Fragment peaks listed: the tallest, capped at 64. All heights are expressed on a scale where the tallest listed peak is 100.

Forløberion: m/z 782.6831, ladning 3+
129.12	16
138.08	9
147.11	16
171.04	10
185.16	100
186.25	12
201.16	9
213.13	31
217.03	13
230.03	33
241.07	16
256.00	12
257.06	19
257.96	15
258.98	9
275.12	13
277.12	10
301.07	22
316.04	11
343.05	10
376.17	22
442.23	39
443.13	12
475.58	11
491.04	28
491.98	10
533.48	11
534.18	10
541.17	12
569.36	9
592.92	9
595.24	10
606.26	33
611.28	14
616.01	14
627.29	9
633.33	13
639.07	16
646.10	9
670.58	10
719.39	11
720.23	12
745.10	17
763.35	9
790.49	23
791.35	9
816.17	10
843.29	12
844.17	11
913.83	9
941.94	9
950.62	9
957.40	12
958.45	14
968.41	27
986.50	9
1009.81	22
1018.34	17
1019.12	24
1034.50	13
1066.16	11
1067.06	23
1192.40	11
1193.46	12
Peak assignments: 147.11 is y1, 275.12 is y2, 138.08 is y2^2, 376.17 is y3, 606.26 is y5, 719.39 is y6, 790.49 is y7, 1034.50 is y9, 213.13 is b2, 129.12 is y1-H2O, 957.40 is b9-H3PO4, 1193.46 is b11-H2O, 185.16 is a2, 791.35 is y7+i
Interpretation: VITSDRSS(+79.97)EVGTDEALDDTQK - 0.35 or VITSDRS(+79.97)SEVGTDEALDDTQK - 0.30 or VITS(+79.97)DRSSEVGTDEALDDTQK - 0.20 or VIT(+79.97)SDRSSEVGTDEALDDTQK - 0.10
Too few site-determining ions to place the modification firmly.
Source protein: STE20-like serine/threonine-protein kinase (Slk, O54988)
Location: 536-556
Protein's organism: Mus musculus
Observed mass: 2345.027 Da

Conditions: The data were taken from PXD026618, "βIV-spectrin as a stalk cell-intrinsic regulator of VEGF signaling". The sample was prepared from Mus musculus. Conditions of this sample: material: endothelial cells; extract: phosphopeptide enrichment, Fe-NTA. Instrument of acquisition: Orbitrap Fusion Lumos. Fragment tolerance: 0.5 m/z.